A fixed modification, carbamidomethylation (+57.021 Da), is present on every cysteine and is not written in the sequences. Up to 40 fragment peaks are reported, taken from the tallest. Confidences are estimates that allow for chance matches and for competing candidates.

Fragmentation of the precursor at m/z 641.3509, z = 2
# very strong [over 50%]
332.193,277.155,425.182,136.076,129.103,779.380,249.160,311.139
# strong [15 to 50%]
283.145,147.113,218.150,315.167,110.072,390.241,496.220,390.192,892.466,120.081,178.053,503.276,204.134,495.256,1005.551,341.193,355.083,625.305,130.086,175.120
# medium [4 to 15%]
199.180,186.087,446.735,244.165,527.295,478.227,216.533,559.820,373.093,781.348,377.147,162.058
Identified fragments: 147.11 y1 +K, 204.13 y2 +G, 341.19 y3 +H, 527.30 y5 +SV, 779.38 y7 +HD, 390.19 y7^2, 892.47 y8 +I, 446.74 y8^2, 1005.55 y9 +L, 503.28 y9^2, 559.82 y10^2 +L, 277.16 b2 +YL, 390.24 b3 +L, 129.10 y1-H2O, 130.09 y1-NH3, 249.16 a2, 110.07 imm(H), 136.08 imm(Y)
Candidates, best first:
  YLLIHDSVHGK	almost certain, 99%
PTMs: none
Elemental formula: C59H92N16O16
Calculated monoisotopic mass: 1280.6877 Da
Mass error: -0.4 ppm
Bonds covered: 8 of 10
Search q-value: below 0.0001
From protein: Glyceraldehyde 3-phosphate dehydrogenase alternative name: imm downregulated 12 (GAP, D7FMT2)
Species: Ectocarpus siliculosus
Observed mass: 1280.687 Da
Residues the ladder does not order: H5-D6, S7-V8

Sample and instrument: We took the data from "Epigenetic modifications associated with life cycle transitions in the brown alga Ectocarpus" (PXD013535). The sample comes from Ectocarpus siliculosus. Digestion of the proteins employed trypsin. Instrument and fragmentation method: Q Exactive HF-X, HCD.